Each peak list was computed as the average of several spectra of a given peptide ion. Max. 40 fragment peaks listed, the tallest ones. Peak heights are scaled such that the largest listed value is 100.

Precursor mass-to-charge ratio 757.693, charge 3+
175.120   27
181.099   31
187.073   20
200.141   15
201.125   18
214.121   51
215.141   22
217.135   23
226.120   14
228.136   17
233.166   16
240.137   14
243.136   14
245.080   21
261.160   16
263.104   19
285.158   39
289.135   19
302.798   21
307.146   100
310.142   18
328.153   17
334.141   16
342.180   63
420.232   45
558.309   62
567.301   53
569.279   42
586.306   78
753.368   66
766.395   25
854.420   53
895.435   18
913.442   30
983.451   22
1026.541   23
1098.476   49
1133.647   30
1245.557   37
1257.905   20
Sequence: [Carbamidomethyl]-VGAGPFPTELFDETGEFLCK[Carbamidomethyl]
Reliability: 0.99
Also possible: none
PTMs: carbamidomethylation on the N-terminus and carbamidomethylation on K20 | Elemental formula: C103H151N23O33S | Calculated mass: 2270.0565 Da | Backbone bonds with an ion: 13 of 19 | Taxon: Escherichia coli | Order taken from the database: V1-G2, P5-F6, P7-E9, G15-E16, C19-K20
Fragment assignments: 187.073: internal-GE; 214.121: b(2); 215.141: internal-EL-CO; 226.120: internal-AGP; 233.166: internal-LF-CO; 243.136: internal-EL; 245.080: internal-DE; 261.160: internal-LF; 263.104: internal-FD; 285.158: b(3); 289.135: y(2)-H2O; 307.146: y(2); 310.142: internal-PTE-H2O; 328.153: internal-PTE; 334.141: internal-GEF; 342.180: b(4); 420.232: y(3); 558.309: a(6); 567.301: y(4); 586.306: b(6); 753.368: y(6); 766.395: b(8)-H2O; 854.420: y(7); 895.435: b(9)-H2O; 913.442: b(9); 983.451: y(8); 1026.541: b(10); 1098.476: y(9); 1245.557: y(10)

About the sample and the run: The sample was taken from Escherichia coli. Fragmented using HCD.